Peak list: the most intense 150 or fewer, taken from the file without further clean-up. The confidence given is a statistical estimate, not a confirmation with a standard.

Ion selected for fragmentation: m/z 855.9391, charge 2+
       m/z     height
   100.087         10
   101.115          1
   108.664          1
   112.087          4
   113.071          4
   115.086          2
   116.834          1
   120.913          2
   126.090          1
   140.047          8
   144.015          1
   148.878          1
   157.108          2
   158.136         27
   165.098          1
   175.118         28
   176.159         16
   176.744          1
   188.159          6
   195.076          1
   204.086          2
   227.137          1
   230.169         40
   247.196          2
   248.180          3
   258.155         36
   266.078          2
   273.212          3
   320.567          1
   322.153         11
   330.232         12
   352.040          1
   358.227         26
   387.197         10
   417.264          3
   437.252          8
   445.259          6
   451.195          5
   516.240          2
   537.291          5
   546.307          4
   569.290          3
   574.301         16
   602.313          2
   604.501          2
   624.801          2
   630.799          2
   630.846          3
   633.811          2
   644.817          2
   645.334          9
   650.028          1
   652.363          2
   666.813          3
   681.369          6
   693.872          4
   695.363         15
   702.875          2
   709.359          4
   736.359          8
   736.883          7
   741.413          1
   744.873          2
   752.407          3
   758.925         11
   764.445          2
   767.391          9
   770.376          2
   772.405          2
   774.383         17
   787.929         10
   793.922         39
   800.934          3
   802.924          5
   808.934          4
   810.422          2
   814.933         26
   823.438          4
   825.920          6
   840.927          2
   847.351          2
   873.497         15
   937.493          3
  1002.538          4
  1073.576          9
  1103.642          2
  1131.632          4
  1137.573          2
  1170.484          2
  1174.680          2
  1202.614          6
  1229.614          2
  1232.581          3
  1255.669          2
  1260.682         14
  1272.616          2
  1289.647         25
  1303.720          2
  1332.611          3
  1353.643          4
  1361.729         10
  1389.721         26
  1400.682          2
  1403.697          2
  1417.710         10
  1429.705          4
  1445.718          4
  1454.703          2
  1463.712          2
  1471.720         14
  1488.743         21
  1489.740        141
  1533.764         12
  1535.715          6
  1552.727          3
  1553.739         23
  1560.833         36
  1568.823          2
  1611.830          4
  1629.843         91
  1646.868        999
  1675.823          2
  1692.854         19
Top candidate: [TMT6plex]-QSEAEK[TMT6plex]EEM[Oxidation]R
Reliability: 90%
PTMs: a TMT 6/10/11-plex tag on the N-terminus, a TMT 6/10/11-plex tag on K6 and oxidation on M9
Formula: C64[13C]8H121N17[15N]2O26S
Monoisotopic mass: 1709.8660 Da
Share of listed intensity explained: 19%
Cleavages seen: 9 of 9
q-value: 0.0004
Source protein: FERM domain-containing protein (NEMVEDRAFT_v1g247943, A7SXF9)
Precursor neutral mass: 1709.864 Da
Assigned peaks: 112.087 -> R-NH3 immonium, 157.108 -> y1-H2O, 175.118 -> y1, 230.169 -> cleaved tag, 258.155 -> y2-CH4SO, 322.153 -> y2, 330.232 -> a1, 358.227 -> b1, 387.197 -> y3-CH4SO, 417.264 -> a2, 445.259 -> b2, 451.195 -> y3, 516.240 -> y4-CH4SO, 537.291 -> y7-CH4SO(2+), 546.307 -> a3, 569.290 -> y7(2+), 574.301 -> b3, 624.801 -> y8-H2O(2+), 630.846 -> b7(2+), 633.811 -> y8(2+), 645.334 -> b4, 695.363 -> b8(2+), 774.383 -> b5, 873.497 -> y5-CH4SO, 937.493 -> y5, 1002.538 -> y6-CH4SO, 1073.576 -> y7-CH4SO, 1103.642 -> a6, 1131.632 -> b6, 1137.573 -> y7, 1202.614 -> y8-CH4SO, 1260.682 -> b7, 1289.647 -> y9-CH4SO, 1353.643 -> y9, 1361.729 -> a8, 1389.721 -> b8

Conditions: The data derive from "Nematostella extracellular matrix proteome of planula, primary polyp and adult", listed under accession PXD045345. Sampled organism(s): Nematostella vectensis. Sample conditions: material: decellularized mesoglea (extracellular matrix). The proteins underwent trypsin digestion. Which instrument? Q Exactive.